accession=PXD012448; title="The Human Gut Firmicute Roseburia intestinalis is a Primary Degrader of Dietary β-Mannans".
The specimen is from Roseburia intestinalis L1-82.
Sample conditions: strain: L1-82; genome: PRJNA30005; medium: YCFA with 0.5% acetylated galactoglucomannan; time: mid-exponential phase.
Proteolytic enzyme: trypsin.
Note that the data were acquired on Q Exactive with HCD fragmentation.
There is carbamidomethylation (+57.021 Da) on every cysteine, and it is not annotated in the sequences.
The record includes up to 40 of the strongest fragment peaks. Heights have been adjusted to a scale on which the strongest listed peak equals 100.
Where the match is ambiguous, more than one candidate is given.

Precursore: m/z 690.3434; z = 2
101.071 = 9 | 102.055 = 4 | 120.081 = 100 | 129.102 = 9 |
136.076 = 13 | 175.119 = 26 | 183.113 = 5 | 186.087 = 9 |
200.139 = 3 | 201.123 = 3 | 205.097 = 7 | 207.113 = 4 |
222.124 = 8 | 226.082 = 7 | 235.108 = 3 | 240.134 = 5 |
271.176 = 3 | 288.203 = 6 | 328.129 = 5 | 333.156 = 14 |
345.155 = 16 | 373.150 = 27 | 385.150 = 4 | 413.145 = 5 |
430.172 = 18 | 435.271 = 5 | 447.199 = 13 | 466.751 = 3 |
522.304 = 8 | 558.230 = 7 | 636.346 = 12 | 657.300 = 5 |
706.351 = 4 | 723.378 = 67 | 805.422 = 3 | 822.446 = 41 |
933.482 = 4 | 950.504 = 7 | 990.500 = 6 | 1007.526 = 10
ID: (pyro)-QNFGQVSNSFIR - 99%
PTMs: cyclisation to pyroglutamate on the N-terminus | Formula: C61H90N18O19 | Calculated monoisotopic mass: 1378.6630 Da | Precursor mass error: +6.7 ppm | Backbone bonds with an ion: 10 of 11 | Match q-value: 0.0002 | Protein: Bacterial stress protein (yceD_2, C7G892) | Residues: 120-131 | Species: Roseburia intestinalis
Ion assignments:
| m/z | ion |
|---|---|
| 101.07 | imm(Q) |
| 120.08 | imm(F) |
| 175.12 | y1 |
| 186.09 | internal-GQ |
| 205.10 | internal-FG |
| 207.11 | internal-SF-28 |
| 226.08 | b2 |
| 235.11 | internal-SF |
| 271.18 | y2-17 |
| 288.20 | y2 |
| 333.16 | internal-FGQ |
| 345.16 | a3 |
| 373.15 | b3 |
| 413.15 | b4-17 |
| 430.17 | b4 |
| 435.27 | y3 |
| 447.20 | internal-NFGQ |
| 466.75 | y8-18^2 |
| 522.30 | y4 |
| 558.23 | b5 |
| 636.35 | y5 |
| 657.30 | b6 |
| 706.35 | y6-17 |
| 723.38 | y6 |
| 805.42 | y7-17 |
| 822.45 | y7 |
| 933.48 | y8-17 |
| 950.50 | y8 |
| 990.50 | y9-17 |
| 1007.53 | y9 |